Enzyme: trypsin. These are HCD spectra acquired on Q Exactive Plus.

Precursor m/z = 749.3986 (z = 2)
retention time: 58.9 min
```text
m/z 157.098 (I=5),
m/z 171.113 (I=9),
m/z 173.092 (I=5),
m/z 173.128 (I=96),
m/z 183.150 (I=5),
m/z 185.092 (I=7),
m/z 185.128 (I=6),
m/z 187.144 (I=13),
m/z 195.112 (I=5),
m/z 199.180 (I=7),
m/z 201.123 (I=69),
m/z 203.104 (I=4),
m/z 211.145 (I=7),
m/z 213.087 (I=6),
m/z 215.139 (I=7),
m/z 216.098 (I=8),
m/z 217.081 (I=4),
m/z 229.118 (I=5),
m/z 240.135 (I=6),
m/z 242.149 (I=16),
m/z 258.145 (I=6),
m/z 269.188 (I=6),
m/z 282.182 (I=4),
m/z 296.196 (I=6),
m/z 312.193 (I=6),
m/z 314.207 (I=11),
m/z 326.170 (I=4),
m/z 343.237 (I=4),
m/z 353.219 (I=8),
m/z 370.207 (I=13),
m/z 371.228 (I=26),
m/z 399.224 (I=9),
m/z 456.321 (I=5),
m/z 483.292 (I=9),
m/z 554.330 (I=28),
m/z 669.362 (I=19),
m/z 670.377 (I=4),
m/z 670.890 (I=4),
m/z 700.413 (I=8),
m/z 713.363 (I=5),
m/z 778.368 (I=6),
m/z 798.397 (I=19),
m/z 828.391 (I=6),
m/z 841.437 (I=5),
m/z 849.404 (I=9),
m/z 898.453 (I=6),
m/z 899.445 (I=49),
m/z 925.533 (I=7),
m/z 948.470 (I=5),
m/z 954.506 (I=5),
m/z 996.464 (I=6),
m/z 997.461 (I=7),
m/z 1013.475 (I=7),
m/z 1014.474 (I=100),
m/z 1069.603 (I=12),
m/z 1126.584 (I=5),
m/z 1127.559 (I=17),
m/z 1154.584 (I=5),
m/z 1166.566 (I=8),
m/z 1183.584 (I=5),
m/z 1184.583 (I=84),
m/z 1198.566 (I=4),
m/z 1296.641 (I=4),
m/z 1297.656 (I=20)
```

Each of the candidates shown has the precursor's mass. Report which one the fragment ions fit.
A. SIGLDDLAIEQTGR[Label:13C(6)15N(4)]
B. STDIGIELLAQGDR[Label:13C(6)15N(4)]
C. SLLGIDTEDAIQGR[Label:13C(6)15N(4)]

C. Totals of matched b and y ions: 7 for A, 2 for B and 15 for C.

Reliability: 99%
Annotated peaks:
| m/z | ion |
|---|---|
| 171.113 | int LG |
| 173.128 | a2 |
| 185.128 | y1 |
| 201.123 | b2 |
| 217.081 | int DT |
| 229.118 | int ID |
| 242.149 | y2 |
| 296.196 | b3-18 |
| 314.207 | b3 |
| 353.219 | b4-18 |
| 370.207 | y3 |
| 371.228 | b4 |
| 399.224 | int LGID |
| 483.292 | y4 |
| 554.330 | y5 |
| 669.362 | y6 |
| 798.397 | y7 |
| 899.445 | y8 |
| 996.464 | y9-18 |
| 1014.474 | y9 |
| 1127.559 | y10 |
| 1166.566 | y11-18 |
| 1184.583 | y11 |
| 1296.641 | b13-17 |
| 1297.656 | y12 |